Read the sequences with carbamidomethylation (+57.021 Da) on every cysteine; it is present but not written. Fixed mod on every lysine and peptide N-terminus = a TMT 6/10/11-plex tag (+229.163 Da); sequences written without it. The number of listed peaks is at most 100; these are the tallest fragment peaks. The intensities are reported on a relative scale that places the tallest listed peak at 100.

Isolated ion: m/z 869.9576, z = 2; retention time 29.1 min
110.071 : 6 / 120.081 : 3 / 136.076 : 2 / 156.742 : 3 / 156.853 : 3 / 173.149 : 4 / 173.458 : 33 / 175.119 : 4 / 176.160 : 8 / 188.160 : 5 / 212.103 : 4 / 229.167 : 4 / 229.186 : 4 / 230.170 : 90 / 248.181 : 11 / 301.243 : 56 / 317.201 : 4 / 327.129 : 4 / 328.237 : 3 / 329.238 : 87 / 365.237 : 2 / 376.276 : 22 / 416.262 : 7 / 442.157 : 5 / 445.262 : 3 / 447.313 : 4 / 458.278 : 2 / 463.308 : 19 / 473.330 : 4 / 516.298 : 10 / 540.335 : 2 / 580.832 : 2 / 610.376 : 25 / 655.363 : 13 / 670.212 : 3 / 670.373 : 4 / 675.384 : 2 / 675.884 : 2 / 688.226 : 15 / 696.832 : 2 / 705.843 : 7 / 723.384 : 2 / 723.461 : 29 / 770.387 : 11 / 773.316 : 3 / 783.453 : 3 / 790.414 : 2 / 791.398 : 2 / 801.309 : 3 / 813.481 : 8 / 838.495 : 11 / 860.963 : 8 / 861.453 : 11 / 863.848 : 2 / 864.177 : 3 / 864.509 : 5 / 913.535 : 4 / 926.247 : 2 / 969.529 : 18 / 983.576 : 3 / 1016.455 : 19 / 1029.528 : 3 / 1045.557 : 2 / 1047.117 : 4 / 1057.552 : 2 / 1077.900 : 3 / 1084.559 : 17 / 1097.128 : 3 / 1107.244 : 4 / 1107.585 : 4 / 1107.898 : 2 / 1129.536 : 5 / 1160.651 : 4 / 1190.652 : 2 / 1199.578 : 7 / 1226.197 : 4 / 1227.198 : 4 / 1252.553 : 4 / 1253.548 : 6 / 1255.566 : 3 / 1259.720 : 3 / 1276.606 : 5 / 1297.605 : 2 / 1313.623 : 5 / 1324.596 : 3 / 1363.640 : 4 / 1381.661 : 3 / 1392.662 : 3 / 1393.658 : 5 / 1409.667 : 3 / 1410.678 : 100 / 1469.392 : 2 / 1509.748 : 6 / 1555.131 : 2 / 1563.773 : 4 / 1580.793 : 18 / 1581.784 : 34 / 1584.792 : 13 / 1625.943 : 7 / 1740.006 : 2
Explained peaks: {"376.28": "y1 +K", "463.31": "y2 +S", "610.38": "y3 +F", "723.46": "y4 +I", "838.50": "y5 +D", "969.53": "y6 +M", "1084.56": "y7 +D", "1199.58": "y8 +D", "1313.62": "y9 +N", "1410.68": "y10 +P", "705.84": "y10^2+", "329.24": "b1 +V", "540.34": "b3 +PN", "655.36": "b4 +D", "770.39": "b5 +D", "1016.46": "b7 +MD", "1129.54": "b8 +I", "1276.61": "b9 +F", "1363.64": "b10 +S", "1392.66": "y10-H2O", "1393.66": "y10-NH3", "696.83": "y10-H2O^2+", "301.24": "a1", "861.45": "parent-NH3^2+", "212.10": "int. PN", "327.13": "int. PND", "442.16": "int. PNDD", "688.23": "int. PNDDMD", "120.08": "imm(F)", "230.17": "cleaved tag"}
Assignment: VPNDDMDIFSK (confidence 0.99)
Precursor error: -0.4 ppm
Backbone bonds with an ion: 10 of 10
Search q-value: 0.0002
Protein match: Uncharacterized protein FLJ45252 (Q6ZSR9)
Protein positions: 135-145
Protein's organism: Homo sapiens

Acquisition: Species sampled: Homo sapiens. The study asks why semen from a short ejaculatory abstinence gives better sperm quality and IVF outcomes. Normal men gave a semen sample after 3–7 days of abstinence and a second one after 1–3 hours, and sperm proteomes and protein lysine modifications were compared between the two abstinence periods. Experimental condition: material: sperm from semen; clinical group: normal. Proteins were proteolysed with trypsin. Mass spectrometer: Orbitrap Fusion. Fragmentation method: HCD.